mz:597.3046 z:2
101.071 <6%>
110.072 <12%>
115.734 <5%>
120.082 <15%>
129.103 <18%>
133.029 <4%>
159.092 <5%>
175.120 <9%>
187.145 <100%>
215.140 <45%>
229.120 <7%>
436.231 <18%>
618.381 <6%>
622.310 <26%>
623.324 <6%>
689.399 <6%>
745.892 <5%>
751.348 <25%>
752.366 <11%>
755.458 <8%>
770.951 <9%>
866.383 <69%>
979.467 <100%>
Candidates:
1. TLLDEWFGGR (99%)
Modified residues: none
Molecular formula: C55H80N14O16
Monoisotopic mass: 1192.5877 Da
Matched intensity: 81%
Bond coverage: 6 of 9
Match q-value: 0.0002
Source protein: Alpha,alpha-trehalose-phosphate synthase [UDP-forming] A (DEACI_1038, A0A8S0Y270)
Protein's organism: Acididesulfobacillus acetoxydans
Observed mass: 1192.595 Da
Residues whose order the peaks leave open: T1-L2, F7-G9
Identified fragments: F immonium 120.082, W immonium 159.092, y(1)+ 175.120, a(2)+ 187.145, b(2)+ 215.140, internal-LD 229.120, y(4)+ 436.231, y(5)+ 622.310, y(6)+ 751.348, y(7)+ 866.383, y(8)+ 979.467

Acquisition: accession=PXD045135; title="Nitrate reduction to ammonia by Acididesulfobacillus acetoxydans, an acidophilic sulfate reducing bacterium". The sample analysed here came from Acididesulfobacillus acetoxydans. The sample: strain: DSM 29876; material: cells; medium: anoxic basal medium with glycerol and yeast extract; time: mid-exponential phase; treatment: sulfate as electron acceptor (20 mM sulfate). The proteins were cleaved with trypsin. Setup: Orbitrap Exploris 480, HCD.